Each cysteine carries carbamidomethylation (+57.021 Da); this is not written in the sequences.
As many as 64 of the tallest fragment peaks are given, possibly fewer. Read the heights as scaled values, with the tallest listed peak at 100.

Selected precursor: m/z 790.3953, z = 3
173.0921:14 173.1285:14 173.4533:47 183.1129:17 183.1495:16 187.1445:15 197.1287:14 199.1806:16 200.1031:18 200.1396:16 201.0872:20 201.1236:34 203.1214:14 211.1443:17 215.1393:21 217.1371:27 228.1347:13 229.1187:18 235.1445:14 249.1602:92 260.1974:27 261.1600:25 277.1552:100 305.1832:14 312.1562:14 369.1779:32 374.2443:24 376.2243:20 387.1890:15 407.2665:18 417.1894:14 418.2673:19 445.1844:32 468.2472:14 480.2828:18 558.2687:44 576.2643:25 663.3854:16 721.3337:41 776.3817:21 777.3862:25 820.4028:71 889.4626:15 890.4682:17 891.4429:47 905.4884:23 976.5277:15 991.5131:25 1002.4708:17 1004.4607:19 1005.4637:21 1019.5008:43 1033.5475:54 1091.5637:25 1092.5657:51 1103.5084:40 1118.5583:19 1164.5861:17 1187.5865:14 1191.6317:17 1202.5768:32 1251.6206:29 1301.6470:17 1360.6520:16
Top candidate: SYGHIYVAQVSMGANQQQFIK (0.50); or SYGHIYVAQVSMGANQQQFLK (0.50)
Observed mass: 2368.164 Da
Annotation (top candidate): [(260.1974, "y2"), (376.2243, "int(IYV)"), (407.2665, "y3"), (417.1894, "a4"), (445.1844, "b4"), (558.2687, "b5"), (663.3854, "y5"), (721.3337, "b6"), (820.4028, "b7"), (891.4429, "b8"), (905.4884, "y7"), (976.5277, "y8"), (1002.4708, "b9-NH3"), (1019.5008, "b9"), (1033.5475, "y9"), (1118.5583, "b10"), (1164.5861, "y10"), (1187.5865, "b11-H2O"), (1251.6206, "y11")]

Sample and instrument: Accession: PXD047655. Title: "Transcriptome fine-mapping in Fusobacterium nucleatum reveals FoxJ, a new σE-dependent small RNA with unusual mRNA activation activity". The biological source of the sample is Fusobacterium nucleatum subsp. nucleatum ATCC 23726. Recorded for this sample: strain: ATCC 23726; material: cells; genome: NZ_CP028109.1. enzyme=trypsin. Fragmentation: HCD; instrument: Orbitrap Fusion.